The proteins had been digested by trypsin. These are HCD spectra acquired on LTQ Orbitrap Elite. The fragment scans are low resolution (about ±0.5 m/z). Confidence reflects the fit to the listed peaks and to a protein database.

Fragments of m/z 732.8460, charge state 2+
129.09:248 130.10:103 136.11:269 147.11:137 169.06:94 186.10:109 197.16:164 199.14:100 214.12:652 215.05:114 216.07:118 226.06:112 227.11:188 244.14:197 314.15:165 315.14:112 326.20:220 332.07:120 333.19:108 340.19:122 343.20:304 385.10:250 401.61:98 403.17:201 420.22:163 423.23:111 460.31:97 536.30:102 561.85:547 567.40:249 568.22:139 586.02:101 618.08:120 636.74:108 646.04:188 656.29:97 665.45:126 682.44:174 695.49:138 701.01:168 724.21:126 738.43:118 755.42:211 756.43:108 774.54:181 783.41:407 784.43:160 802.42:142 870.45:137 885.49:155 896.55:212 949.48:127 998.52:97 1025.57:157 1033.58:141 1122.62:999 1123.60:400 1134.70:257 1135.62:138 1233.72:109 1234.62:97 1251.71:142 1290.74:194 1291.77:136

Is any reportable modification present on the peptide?
None.

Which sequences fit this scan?
VNEPEITDFSADK
Reliability: confident, 99%

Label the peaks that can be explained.
129.09 y1-H2O | 147.11 y1 | 186.10 a2 | 197.16 b2-NH3 | 214.12 b2 | 326.20 b3-NH3 | 343.20 b3 | 420.22 y4 | 423.23 b4-NH3 | 561.85 y10²⁺ | 567.40 y5 | 682.44 b6 or y6 | 755.42 a7 | 783.41 y7 | 784.43 y7 M+1 | 870.45 a8 | 896.55 y8 | 1025.57 y9 | 1122.62 y10 | 1123.60 y10 M+1 | 1251.71 y11

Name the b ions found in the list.
b2 and b3.

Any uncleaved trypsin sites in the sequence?
Missed cleavages: none.

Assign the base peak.
The signal at m/z 1122.62 corresponds to y10, namely the last 10 residues (PEITDFSADK), charge 1+.

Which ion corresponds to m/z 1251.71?
That's y11 at m/z 1251.71, in other words the last 11 residues (EPEITDFSADK), charge 1+.